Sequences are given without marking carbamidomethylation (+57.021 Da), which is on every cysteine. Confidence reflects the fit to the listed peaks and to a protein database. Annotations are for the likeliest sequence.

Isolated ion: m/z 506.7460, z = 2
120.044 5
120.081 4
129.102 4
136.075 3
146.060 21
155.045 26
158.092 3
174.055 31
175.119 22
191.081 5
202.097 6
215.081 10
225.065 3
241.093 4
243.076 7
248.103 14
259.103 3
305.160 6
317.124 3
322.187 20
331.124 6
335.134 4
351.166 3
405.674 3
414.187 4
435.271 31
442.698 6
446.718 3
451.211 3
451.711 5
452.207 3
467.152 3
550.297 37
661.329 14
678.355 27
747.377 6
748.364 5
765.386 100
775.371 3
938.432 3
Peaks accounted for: 175.119 -> y1 | 322.187 -> y2 | 435.271 -> y3 | 550.297 -> y4 | 678.355 -> y5 | 765.386 -> y6 | 248.103 -> b2 | 335.134 -> b3 | 158.092 -> y1-NH3 | 305.160 -> y2-NH3 | 661.329 -> y5-NH3 | 747.377 -> y6-H2O | 748.364 -> y6-NH3 | 938.432 -> y7-NH3 | 317.124 -> b3-H2O | 331.124 -> internal-SQD | 120.081 -> Imm-F
Peptide matches:
1. GW(kyn)SQDLFR	fairly high
PTMs: oxidation to kynurenine on W2 | Elemental formula: C45H65N13O14 | Monoisotopic mass: 1011.4774 Da | Error: +0.1 ppm | Intensity explained: 65% | Protein's organism: Homo sapiens | Precursor neutral mass: 1011.477 Da

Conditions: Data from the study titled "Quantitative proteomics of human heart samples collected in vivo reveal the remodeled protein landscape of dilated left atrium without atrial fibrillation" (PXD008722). Material from Homo sapiens was analysed. Sample conditions: material: right atrium biopsy; clinical group: mitral valve regurgitation; fraction: 9. Protein cleavage by trypsin. Peptides were fragmented with HCD and the spectra were recorded on Q Exactive.